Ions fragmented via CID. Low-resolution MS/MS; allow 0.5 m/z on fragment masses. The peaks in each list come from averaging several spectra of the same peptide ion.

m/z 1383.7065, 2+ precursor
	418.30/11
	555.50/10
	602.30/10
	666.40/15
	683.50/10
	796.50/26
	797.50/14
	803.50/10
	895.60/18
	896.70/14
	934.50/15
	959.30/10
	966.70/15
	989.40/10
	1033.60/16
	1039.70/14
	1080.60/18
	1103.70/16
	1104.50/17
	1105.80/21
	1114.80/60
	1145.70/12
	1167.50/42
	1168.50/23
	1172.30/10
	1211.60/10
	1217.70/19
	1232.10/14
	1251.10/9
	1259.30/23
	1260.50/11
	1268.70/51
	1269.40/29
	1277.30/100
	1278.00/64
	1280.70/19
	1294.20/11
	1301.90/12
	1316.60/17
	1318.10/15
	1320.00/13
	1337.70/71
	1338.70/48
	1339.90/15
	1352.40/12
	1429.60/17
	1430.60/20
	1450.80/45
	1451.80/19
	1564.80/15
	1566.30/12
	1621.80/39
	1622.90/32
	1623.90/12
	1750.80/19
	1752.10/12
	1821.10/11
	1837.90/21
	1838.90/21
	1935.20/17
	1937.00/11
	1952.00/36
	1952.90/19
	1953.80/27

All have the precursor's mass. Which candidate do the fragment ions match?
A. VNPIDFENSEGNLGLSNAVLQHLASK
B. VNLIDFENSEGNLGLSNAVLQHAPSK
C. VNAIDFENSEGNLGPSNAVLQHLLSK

A, that is, VNPIDFENSEGNLGLSNAVLQHLASK.

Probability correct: 0.99
Peak assignments:
* 418.30 = y4
* 666.40 = y6-NH3
* 796.50 = y7
* 797.50 = y7 iso1
* 895.60 = y8
* 1080.60 = y10
* 1114.80 = y21²⁺
* 1167.50 = y11
* 1168.50 = y11 iso1
* 1172.30 = y22²⁺
* 1277.30 = y24²⁺
* 1280.70 = y12
* 1316.60 = b12
* 1337.70 = y13
* 1338.70 = y13 iso1
* 1429.60 = b13
* 1450.80 = y14
* 1451.80 = y14 iso1
* 1564.80 = y15
* 1621.80 = y16
* 1622.90 = y16 iso1
* 1750.80 = y17
* 1837.90 = y18
* 1838.90 = y18 iso1
* 1952.00 = y19
* 1953.80 = b19-NH3